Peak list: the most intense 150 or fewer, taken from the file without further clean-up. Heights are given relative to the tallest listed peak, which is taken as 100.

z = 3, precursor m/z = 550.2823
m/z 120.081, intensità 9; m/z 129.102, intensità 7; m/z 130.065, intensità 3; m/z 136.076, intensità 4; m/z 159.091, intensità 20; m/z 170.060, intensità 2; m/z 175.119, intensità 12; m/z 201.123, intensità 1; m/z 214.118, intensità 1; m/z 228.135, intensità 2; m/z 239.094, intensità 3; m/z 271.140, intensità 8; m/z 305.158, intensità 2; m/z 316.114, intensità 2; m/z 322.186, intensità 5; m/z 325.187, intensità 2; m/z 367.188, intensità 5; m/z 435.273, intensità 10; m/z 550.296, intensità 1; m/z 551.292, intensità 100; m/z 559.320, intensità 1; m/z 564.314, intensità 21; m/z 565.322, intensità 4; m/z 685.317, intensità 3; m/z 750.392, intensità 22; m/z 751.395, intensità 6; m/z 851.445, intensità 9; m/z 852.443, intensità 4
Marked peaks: 175.119 -> y1, 322.186 -> y2, 435.273 -> y3, 564.314 -> y4, 750.392 -> y5, 851.445 -> y6, 214.118 -> b2, 271.140 -> b3, 685.317 -> b7, 305.158 -> y2-NH3, 367.188 -> y5-NH3++, 228.135 -> internal GVA, 316.114 -> internal AED, 120.081 -> imm. F, 159.091 -> imm. W, 565.322 -> y4 13C, 751.395 -> y5 13C, 852.443 -> y6 13C
Hits:
1) VNGVAEDLTWELFR (confidence 0.99)
PTMs: none
Monoisotopic mass: 1647.8257 Da
Bond coverage: 9 of 13
Protein: Phosphomethylpyrimidine synthase (thiC, Q88DA5)
Location: 296-309
Species: Pseudomonas putida
Stretches of unproven order: V1-N2, V4-D7

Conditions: Sample species: Pseudomonas putida KT2440. Sample details: strain: PaW85 (KT2440 isogenic); material: whole cells; genotype: truA deletion; medium: M9 glucose + casamino acids; time: mid-log phase. The protease used was trypsin. Acquisition was done on LTQ Orbitrap XL.